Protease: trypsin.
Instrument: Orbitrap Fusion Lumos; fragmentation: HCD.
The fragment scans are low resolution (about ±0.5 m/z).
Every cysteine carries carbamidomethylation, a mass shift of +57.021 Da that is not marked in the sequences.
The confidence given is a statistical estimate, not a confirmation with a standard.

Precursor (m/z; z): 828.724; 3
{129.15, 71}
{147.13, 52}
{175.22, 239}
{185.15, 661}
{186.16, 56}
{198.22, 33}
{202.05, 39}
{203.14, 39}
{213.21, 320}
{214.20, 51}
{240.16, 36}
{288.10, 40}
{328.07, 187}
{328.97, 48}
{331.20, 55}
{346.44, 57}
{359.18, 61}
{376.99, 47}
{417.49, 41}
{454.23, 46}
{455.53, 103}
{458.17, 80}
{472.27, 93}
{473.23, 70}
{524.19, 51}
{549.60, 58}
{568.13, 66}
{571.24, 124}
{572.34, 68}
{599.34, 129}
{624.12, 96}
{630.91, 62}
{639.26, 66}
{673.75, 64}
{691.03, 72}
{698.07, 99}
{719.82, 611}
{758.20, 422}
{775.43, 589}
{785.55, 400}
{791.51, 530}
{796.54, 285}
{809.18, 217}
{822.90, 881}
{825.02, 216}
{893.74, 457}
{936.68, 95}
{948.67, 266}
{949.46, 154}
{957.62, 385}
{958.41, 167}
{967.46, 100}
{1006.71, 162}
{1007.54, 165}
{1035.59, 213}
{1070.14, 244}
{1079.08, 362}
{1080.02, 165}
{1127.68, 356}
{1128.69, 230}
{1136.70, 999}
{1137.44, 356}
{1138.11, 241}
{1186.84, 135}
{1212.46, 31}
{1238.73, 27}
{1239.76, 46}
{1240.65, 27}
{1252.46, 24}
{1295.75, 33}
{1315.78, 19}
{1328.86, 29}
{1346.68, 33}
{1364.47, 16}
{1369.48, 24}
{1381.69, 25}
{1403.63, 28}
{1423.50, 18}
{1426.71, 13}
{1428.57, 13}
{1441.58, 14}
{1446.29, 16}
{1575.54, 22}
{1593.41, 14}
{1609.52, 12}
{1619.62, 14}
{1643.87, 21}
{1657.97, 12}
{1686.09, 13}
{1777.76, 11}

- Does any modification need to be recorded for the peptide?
  No modifications to list.

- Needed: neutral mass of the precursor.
  2483.150 Da. Working: subtract the proton mass 1.00728 from the m/z, then multiply by 3.

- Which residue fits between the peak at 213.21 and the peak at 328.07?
  The spacing comes out at 114.86. That corresponds to aspartate (D), residue mass 115.03.

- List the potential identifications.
  IVDSGVQTDDEETADRTYASRR (near certain)

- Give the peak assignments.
  y1 (175.22); y2 (331.20); y7++ (455.53); y13++ (785.55); y13+++ (524.19); y15++ (893.74); y16++ (957.62); y18++ (1035.59); y18+++ (691.03); y19++ (1079.08); y19+++ (719.82); y20++ (1136.70); y20+++ (758.20); y21+++ (791.51); b2 (213.21); b3 (328.07); b5 (472.27); b15 (1575.54); y16-H2O++ (948.67); y19-H2O++ (1070.14); y20-H2O++ (1127.68); b5-H2O (454.23); a2 (185.15); b6 or b11-H2O++ (571.24); y17++ or y8-H2O (1006.71); parent-H2O+++ (822.90)

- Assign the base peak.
  Ion: y20++. m/z: 1136.70. Corresponds to the last 20 residues (DSGVQTDDEETADRTYASRR), charge 2+.

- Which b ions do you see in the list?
  b2, b3, b5 and b15.